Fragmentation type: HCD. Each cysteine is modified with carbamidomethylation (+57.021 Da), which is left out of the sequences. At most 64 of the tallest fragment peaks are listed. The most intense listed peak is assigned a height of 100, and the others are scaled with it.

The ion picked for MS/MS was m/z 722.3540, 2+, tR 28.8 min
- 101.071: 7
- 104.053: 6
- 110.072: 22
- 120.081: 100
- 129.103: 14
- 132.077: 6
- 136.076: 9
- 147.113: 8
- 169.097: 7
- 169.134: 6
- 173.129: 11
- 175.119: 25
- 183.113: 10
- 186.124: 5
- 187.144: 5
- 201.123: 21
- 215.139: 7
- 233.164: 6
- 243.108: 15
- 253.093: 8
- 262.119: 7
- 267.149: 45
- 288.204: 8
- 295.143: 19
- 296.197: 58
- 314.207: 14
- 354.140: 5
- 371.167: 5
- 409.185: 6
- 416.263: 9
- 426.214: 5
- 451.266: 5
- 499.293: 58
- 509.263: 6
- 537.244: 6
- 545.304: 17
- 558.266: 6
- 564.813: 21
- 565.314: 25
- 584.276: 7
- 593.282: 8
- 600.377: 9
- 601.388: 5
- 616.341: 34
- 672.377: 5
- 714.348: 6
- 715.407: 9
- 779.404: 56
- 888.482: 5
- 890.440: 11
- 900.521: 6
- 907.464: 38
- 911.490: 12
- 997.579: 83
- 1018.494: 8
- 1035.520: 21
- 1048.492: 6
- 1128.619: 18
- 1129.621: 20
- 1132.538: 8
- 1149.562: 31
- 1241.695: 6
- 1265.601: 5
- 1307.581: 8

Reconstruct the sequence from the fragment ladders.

Converting the precursor at m/z 722.3540 (2+) to neutral mass gives 1442.693 Da.

Here is the y series, read from the C-terminus and starting from water plus a proton (19.018):
y1 175.119: +156.101 = R
y2 288.204: +113.085 = L/I
y3 416.263: +128.059 = Q
y4 545.304: +129.041 = E
y5 616.341: +71.037 = A
y6 779.404: +163.063 = Y
y7 907.464: +128.060 = Q
y8 1035.520: +128.056 = Q
y9 1149.562: +114.042 = N
Whole peptide (MH+) minus the last y ion: 294.14 = possibly F + F

b ladder, starting at 1.007 for a proton, read from the N-terminus:
b2 295.143: +294.136 = possibly F + F
b3 409.185: +114.042 = N
b4 537.244: +128.059 = Q

The steps fix [gap 294.136]NQQYAEQLR, where a mass stands for residues that they leave open. Mass does not tell L from I, so L stands for either.

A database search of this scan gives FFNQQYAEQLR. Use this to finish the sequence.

294.136: FF, 294.137 by calculation
Peptide mass: 1442.694 Da (calculated).

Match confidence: 99%
Matched peaks:
175.119 → y1 +R
288.204 → y2 +L
416.263 → y3 +Q
545.304 → y4 +E
616.341 → y5 +A
779.404 → y6 +Y
907.464 → y7 +Q
1035.520 → y8 +Q
1149.562 → y9 +N
295.143 → b2 +FF
409.185 → b3 +N
537.244 → b4 +Q
890.440 → y7-NH3
1018.494 → y8-NH3
509.263 → y8-H2O^2
1132.538 → y9-NH3
267.149 → a2
243.108 → NQ internal
262.119 → FN internal
371.167 → NQQ internal
101.071 → immonium Q
120.081 → immonium F
136.076 → immonium Y